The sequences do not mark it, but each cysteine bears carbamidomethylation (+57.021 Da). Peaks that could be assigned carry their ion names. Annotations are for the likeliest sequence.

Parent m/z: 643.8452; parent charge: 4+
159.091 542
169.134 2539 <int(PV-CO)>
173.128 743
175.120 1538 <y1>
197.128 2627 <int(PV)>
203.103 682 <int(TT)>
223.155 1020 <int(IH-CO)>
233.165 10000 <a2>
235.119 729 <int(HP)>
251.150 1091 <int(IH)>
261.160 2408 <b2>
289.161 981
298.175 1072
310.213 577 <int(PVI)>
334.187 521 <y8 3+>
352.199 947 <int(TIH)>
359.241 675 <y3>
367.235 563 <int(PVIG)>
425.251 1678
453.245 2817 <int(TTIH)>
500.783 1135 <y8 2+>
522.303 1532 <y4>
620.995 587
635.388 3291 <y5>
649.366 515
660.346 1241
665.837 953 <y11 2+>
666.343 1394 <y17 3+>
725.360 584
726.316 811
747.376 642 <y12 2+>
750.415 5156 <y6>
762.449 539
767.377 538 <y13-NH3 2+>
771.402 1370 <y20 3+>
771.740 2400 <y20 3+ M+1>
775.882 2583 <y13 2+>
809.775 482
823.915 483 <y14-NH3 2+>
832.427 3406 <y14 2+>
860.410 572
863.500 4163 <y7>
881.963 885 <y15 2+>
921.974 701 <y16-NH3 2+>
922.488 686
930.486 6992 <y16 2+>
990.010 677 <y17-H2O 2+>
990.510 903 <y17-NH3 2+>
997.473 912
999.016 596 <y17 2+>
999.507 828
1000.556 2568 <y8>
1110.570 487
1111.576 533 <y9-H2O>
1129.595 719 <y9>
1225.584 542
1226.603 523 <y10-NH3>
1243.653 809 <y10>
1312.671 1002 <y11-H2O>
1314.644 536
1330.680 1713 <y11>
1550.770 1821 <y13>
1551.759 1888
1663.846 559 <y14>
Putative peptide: FLTTIHPVIGYSNEHIDLYLAR
Certainty: 99%
Could also be: -
Molecular formula: C120H182N30O33; Bond coverage: 17 of 21; Measured neutral mass: 2571.352 Da; Order not fixed by the main ion series: F1-L2, T3-I5, L20-A21

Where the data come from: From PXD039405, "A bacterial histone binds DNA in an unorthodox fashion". Sample details: organism: Bdellovibrio bacteriovorus; material: cells; extract: whole cell extract; method: Q Exactive, HCD, 120 min gradient. Peptides were produced with trypsin as the protease. Fragmentation | HCD.